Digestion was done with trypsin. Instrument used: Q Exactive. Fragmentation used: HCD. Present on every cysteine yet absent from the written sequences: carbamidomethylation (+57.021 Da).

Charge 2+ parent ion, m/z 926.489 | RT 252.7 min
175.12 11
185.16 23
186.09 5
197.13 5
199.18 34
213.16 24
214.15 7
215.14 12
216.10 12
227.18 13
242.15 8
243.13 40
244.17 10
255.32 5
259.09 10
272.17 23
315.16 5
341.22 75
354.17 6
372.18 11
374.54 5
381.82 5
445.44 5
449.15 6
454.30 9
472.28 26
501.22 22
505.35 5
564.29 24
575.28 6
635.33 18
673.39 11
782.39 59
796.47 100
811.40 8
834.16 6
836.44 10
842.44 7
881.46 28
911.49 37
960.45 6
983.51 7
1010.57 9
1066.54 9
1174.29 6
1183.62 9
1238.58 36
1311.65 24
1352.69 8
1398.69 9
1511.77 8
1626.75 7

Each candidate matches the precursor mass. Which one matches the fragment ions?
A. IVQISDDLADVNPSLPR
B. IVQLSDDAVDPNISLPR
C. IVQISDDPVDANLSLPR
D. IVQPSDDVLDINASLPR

B, sequence IVQLSDDAVDPNISLPR. Count the b and y ions that match: 9 for A, 12 for B, 9 for C and 6 for D.

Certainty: strong, 90%
Fragment matches: 175.12 is y1; 185.16 is a2; 213.16 is b2; 214.15 is QL-CO internal; 242.15 is QL internal; 272.17 is y2; 315.16 is NIS internal; 341.22 is b3; 454.30 is b4; 472.28 is y4; 796.47 is y7; 911.49 is y8; 1010.57 is y9; 1311.65 is y12; 1398.69 is y13; 1511.77 is y14
Likely co-fragmented peptide: IEEELGDNAVFAGANFR, charge 2, m/z 926.45; its peaks: 243.13 is b2; 372.18 is b3; 501.22 is b4; 564.29 is y5; 635.33 is y6; 782.39 is y7; 881.46 is y8; 1066.54 is y10; 1238.58 is y12